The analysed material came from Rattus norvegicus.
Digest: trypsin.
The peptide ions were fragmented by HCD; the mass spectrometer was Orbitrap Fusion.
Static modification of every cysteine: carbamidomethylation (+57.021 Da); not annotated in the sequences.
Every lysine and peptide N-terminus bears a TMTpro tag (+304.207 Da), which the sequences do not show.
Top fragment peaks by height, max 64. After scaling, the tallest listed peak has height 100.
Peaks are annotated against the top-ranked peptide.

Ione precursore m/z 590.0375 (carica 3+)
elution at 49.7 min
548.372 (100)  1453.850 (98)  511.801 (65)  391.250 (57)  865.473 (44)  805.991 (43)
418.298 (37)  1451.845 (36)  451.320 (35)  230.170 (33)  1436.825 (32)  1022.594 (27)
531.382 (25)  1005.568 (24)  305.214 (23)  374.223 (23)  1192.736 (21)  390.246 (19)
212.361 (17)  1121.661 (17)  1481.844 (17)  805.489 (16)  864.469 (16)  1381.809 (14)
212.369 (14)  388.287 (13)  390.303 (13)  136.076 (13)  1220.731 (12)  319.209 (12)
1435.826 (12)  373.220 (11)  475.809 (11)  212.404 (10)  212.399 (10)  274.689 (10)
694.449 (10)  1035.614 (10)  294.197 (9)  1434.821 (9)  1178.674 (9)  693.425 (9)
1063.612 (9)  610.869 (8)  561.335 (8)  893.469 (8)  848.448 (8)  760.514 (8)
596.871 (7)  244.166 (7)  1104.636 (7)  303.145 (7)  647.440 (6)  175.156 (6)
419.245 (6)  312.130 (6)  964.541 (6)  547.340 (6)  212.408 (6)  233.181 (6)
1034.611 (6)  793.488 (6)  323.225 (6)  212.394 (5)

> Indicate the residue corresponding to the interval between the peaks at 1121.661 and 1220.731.
Taking the difference yields 99.070, in agreement with valine (V), residue mass 99.068.

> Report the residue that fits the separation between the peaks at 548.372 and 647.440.
With a residue mass of 99.068, valine (V) matches the gap of 99.068.

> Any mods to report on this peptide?
None.

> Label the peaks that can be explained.
451.320 (y1) | 548.372 (y2) | 274.689 (y2^2) | 647.440 (y3) | 1192.736 (y8) | 596.871 (y8^2) | 418.298 (b1) | 1121.661 (b8) | 561.335 (b8^2) | 1220.731 (b9) | 610.869 (b9^2) | 390.303 (a1) | 305.214 (whole tag)

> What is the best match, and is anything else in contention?
IASTIPPHVPK (0.95)

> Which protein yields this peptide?
TGF-beta receptor type-2 (Tgfbr2, P38438), residues 20 to 30; number of other genes with the same peptide: 1.

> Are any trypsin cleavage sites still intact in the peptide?
Zero missed sites.